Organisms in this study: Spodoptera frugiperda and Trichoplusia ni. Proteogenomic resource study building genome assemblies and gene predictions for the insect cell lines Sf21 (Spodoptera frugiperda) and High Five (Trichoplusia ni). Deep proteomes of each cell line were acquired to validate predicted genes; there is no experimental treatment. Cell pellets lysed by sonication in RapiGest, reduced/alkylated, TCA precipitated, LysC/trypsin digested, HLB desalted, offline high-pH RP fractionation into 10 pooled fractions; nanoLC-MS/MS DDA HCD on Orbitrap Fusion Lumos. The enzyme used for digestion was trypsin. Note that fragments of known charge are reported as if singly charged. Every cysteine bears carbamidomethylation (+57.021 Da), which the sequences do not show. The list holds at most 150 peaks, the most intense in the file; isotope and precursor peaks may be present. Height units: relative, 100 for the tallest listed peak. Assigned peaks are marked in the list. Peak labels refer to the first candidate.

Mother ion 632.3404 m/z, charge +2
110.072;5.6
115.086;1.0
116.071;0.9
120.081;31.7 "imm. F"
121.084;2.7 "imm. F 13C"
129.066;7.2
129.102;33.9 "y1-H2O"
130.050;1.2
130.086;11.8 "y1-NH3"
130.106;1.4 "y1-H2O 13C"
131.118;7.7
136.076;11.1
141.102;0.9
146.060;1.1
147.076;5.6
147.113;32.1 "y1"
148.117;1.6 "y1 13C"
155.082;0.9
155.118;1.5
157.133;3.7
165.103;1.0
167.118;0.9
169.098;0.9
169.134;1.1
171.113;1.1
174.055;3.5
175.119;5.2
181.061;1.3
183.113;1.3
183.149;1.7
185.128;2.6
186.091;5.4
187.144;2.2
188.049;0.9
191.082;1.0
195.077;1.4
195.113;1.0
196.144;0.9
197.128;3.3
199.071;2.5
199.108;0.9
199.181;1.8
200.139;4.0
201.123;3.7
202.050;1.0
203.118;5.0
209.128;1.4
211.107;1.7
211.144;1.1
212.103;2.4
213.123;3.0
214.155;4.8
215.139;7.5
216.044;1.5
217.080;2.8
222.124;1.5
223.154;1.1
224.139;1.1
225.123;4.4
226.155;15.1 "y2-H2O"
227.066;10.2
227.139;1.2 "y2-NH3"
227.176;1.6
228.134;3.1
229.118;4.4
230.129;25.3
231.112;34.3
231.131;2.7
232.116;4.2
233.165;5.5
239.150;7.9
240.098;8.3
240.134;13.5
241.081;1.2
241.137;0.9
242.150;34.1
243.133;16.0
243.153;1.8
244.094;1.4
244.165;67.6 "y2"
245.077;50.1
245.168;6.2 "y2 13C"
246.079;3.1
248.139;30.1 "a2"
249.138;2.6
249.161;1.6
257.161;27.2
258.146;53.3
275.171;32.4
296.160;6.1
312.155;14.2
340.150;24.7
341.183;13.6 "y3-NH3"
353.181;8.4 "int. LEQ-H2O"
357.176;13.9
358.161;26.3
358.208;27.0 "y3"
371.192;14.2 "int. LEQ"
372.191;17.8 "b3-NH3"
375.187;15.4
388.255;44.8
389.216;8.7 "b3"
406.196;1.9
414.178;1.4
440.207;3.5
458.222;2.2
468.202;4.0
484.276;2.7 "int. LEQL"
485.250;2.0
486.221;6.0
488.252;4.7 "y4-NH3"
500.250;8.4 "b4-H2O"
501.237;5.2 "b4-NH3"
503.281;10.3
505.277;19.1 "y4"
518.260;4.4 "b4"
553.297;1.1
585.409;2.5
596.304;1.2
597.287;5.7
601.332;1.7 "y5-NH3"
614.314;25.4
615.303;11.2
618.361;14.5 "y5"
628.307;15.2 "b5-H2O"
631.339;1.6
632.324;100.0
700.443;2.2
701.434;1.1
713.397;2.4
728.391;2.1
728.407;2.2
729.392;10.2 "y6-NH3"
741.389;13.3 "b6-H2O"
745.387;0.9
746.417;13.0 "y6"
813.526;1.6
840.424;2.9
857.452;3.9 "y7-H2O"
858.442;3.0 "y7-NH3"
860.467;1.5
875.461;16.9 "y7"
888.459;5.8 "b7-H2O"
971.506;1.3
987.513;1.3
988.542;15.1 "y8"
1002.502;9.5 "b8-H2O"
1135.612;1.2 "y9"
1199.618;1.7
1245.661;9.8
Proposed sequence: QFLEQLFNPK
Conf.: almost certain
Alternative assignments: none found
Chemical formula: C60H90N14O16
Calculated mass: 1262.6659 Da
Share of listed intensity explained: 37%
Bond coverage: 9 of 9
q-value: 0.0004
Observed mass: 1262.666 Da
Order not shown by the fragments: none